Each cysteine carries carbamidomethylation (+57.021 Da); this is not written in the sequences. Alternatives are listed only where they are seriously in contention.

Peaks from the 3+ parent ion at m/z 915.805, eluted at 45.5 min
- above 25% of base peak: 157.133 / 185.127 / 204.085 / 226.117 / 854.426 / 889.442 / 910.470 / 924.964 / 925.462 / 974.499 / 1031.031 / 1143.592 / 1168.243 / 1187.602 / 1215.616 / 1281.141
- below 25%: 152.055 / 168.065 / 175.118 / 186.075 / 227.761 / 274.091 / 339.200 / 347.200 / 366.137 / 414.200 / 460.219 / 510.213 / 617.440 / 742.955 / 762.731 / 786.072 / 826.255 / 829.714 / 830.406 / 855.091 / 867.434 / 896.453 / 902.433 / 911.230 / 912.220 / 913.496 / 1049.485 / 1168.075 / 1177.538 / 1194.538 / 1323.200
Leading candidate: ALMGSPQLVAAVVRTMQNTSDLDTAR
Match probability: 90%
Lower-ranked matches: none found
Formula: C114H197N35O39S2
Calculated monoisotopic mass: 2744.3949 Da
Neutral mass: 2744.393 Da
Residues the ladder does not order: A1-L2, G4-S5, P6-Q7, A11-D23, T24-A25
Annotated peaks: 175.118 y1 | 347.200 y3 | 889.442 y16^2 | 924.964 y17^2 | 974.499 y18^2 | 1031.031 y19^2 | 1143.592 y21^2 | 1215.616 y23^2 | 1281.141 y24^2 | 854.426 y24^3 | 185.127 b2 | 460.219 b5 | 157.133 a2 | 339.200 internal-PQL | 925.462 y17^2+i

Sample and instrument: The protease used was trypsin. How were the ions fragmented? By HCD.